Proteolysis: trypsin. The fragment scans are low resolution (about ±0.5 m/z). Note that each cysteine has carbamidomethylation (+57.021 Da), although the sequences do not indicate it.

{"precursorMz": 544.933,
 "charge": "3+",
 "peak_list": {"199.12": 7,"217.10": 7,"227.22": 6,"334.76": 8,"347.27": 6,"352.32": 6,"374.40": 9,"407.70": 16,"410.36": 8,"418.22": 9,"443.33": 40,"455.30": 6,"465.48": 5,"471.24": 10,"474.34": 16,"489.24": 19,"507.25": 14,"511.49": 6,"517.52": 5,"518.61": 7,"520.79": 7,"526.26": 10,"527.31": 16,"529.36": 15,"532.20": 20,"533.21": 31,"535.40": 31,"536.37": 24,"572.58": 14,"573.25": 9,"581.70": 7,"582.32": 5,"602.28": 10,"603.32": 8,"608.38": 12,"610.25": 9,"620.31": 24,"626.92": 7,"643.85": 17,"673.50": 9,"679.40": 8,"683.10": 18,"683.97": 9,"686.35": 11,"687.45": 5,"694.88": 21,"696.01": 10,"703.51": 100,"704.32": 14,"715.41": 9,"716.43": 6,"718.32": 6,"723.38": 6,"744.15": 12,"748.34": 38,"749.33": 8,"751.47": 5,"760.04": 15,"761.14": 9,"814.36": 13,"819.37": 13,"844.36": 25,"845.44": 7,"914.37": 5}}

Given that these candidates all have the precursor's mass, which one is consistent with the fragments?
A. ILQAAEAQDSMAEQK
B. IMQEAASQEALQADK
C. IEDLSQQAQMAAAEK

C; IEDLSQQAQMAAAEK.

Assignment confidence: 99%
Peak identities:
y3 347.27
b7++ 407.70
y8++ 410.36
y4 418.22
b8++ 443.33
b4 471.24
y9++ 474.34
y5 489.24
b9++ 507.25
y10-H2O++ 529.36
y11++ 581.70
y6-H2O 602.28
b11++ 608.38
y6 620.31
b12++ 643.85
b13++ 679.40
b6 686.35
b6 M+1 687.45
b14++ 744.15
y7 748.34
y7 M+1 749.33
y14-H2O++ 751.47
b7 814.36
y8 819.37